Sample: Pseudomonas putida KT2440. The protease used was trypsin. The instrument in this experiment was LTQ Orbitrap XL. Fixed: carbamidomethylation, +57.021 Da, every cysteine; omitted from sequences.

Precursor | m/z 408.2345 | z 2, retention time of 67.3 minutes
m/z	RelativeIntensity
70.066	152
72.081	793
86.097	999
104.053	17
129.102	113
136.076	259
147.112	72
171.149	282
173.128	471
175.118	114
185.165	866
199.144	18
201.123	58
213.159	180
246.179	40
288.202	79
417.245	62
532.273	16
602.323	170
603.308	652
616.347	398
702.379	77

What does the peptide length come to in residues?
Length: 7 residues.

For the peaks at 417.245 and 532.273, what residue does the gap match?
Peak-to-peak difference 115.028; matches aspartate (D), residue mass 115.027.

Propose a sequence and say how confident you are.
LVADELR
Probability: 90%
Next best: IVADIER [10%]

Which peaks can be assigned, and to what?
175.118 y1 | 288.202 y2 | 417.245 y3 | 532.273 y4 | 603.308 y5 | 702.379 y6 | 213.159 b2 | 185.165 a2 | 72.081 imm V | 86.097 imm L/I

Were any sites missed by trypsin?
Zero.

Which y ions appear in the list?
y1, y2, y3, y4, y5 and y6.